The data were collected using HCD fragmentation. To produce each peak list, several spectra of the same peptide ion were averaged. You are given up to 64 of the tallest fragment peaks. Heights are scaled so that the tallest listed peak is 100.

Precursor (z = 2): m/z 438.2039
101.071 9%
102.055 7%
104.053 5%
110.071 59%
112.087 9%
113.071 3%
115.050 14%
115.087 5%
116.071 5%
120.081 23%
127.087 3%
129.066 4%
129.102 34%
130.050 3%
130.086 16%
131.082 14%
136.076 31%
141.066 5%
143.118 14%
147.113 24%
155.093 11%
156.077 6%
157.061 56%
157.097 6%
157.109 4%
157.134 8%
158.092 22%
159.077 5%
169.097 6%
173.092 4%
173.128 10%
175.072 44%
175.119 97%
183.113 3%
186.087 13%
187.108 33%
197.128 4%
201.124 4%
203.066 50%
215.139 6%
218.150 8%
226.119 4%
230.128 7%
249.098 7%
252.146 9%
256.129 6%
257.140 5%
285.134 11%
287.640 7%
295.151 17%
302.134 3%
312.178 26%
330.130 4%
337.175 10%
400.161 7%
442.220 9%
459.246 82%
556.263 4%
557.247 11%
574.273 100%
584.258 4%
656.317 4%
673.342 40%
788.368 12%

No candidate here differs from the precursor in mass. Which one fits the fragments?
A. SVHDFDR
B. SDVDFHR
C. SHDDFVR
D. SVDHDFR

SDVDFHR, candidate B.

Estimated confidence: firm, 99%
Annotated peaks: 175.119 (y1 +R); 312.178 (y2 +H); 459.246 (y3 +F); 574.273 (y4 +D); 287.640 (y4²⁺); 673.342 (y5 +V); 337.175 (y5²⁺); 788.368 (y6 +D); 203.066 (b2 +SD); 302.134 (b3 +V); 157.109 (y1-H2O); 158.092 (y1-NH3); 295.151 (y2-NH3); 442.220 (y3-NH3); 556.263 (y4-H2O); 557.247 (y4-NH3); 656.317 (y5-NH3); 175.072 (a2); 257.140 (int(FH-CO)); 285.134 (int(FH)); 330.130 (int(DVD)); 400.161 (int(DFH)); 110.071 (imm(H)); 112.087 (imm(R-NH3)); 120.081 (imm(F))